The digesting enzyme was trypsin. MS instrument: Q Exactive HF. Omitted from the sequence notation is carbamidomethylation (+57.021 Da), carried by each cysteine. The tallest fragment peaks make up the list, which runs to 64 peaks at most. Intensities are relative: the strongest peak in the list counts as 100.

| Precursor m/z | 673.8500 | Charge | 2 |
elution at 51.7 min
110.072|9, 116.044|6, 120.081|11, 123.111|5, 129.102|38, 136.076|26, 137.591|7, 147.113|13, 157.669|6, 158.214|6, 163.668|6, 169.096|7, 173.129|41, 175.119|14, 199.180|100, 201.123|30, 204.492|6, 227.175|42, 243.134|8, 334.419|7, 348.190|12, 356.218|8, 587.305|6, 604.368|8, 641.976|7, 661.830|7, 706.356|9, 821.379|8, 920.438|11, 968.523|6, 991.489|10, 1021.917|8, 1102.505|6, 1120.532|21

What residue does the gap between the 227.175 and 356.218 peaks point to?
Spacing 129.043 -> glutamate (E), residue mass 129.043.

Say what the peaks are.
y1 +K at 147.11, y3 +SN at 348.19, y6 +NML at 706.36, y7 +D at 821.38, y9 +AV at 991.49, y10 +E at 1120.53, b2 +LI at 227.18, b3 +E at 356.22, y1-H2O at 129.10, a2 at 199.18, internal LS-CO at 173.13, internal LS at 201.12, internal IE at 243.13

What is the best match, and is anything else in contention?
LIEAVDNMLSNK 99%

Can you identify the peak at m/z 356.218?
The signal at m/z 356.218 is annotated b3: the first 3 residues (LIE), charge 1+.

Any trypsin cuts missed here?
None were missed.

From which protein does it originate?
EH domain-containing protein 4 (EHD4, Q9H223), residues 381 to 392.

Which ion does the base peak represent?
At m/z 199.180: a2, corresponding to the first 2 residues (LI), charge 1+, minus CO.